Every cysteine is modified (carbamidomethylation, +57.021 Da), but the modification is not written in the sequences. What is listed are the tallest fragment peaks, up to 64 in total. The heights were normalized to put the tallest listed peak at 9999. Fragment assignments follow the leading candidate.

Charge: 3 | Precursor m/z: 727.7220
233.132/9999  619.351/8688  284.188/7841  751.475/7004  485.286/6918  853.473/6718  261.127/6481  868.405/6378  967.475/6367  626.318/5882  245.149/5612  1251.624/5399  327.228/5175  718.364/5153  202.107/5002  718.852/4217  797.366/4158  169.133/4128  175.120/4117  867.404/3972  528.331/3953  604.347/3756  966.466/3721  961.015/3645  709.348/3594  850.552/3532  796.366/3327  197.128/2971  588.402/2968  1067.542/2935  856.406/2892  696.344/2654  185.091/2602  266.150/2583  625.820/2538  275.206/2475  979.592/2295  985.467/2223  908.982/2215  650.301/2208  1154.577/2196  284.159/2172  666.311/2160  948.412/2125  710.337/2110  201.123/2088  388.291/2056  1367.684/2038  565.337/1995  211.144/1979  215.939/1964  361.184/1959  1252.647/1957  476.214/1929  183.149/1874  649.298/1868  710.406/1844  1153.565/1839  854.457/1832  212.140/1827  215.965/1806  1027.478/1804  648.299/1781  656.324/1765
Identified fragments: y2 (275.206); y3 (388.291); y5 (588.402); y6 (751.475); y7 (850.552); y8 (979.592); y12 (1367.684); y15 2+ (853.473); y17 2+ (961.015); b2 (261.127); b4 (476.214); b12 2+ (666.311); b14 2+ (797.366); y16-NH3 2+ (908.982); b2-CH4SO (197.128); b3-CH4SO (284.159); a2 (233.132); int(PLKDSD) (656.324)
Possible peptides:
  M[Oxidation]LSQPLKDSDAEVYSIIKK (prob. 99%)
Bond coverage: 9 of 18
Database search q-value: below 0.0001
Protein: Serine hydroxymethyltransferase, cytosolic (Shmt1, P50431)
Location: 15-33
Organism: Mus musculus
Neutral mass: 2180.144 Da
Order not fixed by the main ion series: M1-L2, S3-Q4, P5-K7, D8-A11, S15-I16

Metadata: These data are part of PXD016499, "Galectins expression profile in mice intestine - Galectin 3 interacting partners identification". Species: Mus musculus. The study asks whether glycolipid- and galectin-driven (GL-Lect) endocytosis operates in mouse intestinal enterocytes. Galectins in jejunum enterocyte lysates were enriched with lactose beads and identified by MS. His-tagged galectin-3 bound to jejunum (versus PBS alone) was pulled down with Ni-NTA to identify its binding partners. The sample: strain: C57BL/6; material: jejunum enterocytes. The enzyme used for digestion was trypsin. Note that fragmentation was by HCD.